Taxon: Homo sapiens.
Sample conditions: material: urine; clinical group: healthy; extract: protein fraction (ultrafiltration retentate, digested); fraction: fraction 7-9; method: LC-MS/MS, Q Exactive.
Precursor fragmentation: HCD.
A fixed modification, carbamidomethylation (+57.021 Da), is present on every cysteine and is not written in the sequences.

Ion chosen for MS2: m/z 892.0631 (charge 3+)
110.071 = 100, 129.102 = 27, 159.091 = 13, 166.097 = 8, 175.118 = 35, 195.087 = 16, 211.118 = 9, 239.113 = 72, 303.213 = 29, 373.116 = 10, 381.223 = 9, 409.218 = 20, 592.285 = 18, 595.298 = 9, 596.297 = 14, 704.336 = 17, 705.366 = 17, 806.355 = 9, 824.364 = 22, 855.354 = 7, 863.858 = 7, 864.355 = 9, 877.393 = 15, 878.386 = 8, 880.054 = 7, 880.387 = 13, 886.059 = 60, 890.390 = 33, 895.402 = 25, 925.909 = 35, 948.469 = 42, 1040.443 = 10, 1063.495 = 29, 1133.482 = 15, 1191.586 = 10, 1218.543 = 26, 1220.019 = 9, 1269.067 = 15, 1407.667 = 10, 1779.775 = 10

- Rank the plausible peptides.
  HTGLWNDAPCDSEKDGWICEKR
Probability: 0.99
Next best: none found

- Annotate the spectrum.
  imm H = 110.071 | b2 = 239.113 | parent-H2O^3 = 886.059 | y7 = 948.469 | y1 = 175.118 | y15^2 = 925.909 | y14^2 = 890.390 | y8 = 1063.495 | y2 = 303.213 | y20^2 = 1218.543 | b8 = 895.402 | b7 = 824.364 | b4 = 409.218 | y4 = 592.285 | y5 = 705.366 | y11^2 = 704.336 | b8-H2O = 877.393 | y21^2 = 1269.067 | y18^2 = 1133.482 | y9^2 = 596.297 | imm W = 159.091 | y14 = 1779.775 | y17^2 = 1040.443 | y9 = 1191.586 | PCD internal = 373.116 | y11 = 1407.667 | b5 = 595.298 | b15^2 M+1 = 864.355 | a4 = 381.223 | a2 = 211.118 | b15^2 = 863.858

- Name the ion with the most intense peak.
  Assignment for m/z 110.071: imm H, i.e. the immonium ion of histidine.

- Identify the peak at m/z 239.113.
  The ion at m/z 239.113 is b2, corresponding to the first 2 residues (HT), charge 1+.

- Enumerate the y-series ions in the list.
  y1, y2, y4, y5, y7, y8, y9, y11, y14, y15, y17, y18, y20 and y21.